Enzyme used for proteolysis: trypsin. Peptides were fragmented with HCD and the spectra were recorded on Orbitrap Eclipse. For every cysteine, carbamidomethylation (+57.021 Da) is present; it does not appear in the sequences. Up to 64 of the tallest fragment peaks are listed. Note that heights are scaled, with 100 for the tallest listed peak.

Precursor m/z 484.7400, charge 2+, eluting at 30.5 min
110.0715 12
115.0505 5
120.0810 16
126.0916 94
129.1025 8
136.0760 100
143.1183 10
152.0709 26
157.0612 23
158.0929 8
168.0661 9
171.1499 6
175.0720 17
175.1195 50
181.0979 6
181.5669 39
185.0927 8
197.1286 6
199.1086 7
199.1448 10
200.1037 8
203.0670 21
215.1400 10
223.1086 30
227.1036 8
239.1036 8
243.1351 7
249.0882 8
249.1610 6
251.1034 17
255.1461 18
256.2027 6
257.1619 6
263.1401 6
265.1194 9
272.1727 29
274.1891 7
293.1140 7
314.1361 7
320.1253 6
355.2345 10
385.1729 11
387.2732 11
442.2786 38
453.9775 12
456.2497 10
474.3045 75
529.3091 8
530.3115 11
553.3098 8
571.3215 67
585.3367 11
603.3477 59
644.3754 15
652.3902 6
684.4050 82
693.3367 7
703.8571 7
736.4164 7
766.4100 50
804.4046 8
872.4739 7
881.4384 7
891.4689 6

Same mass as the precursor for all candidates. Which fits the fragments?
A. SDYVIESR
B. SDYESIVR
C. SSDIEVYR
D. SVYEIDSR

Choice B (SDYESIVR). Looking at matched b and y ions, we get 5 for A, 8 for B, 3 for C and 2 for D.

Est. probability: 0.99
Assigned peaks:
imm(Y): 136.0760
y4: 474.3045
y5: 603.3477
y6: 766.4100
y1: 175.1195
b2: 203.0670
a2: 175.0720
y5-H2O: 585.3367
y3: 387.2732
y1-NH3: 158.0929
y7: 881.4384
y2: 274.1891
y2-NH3: 257.1619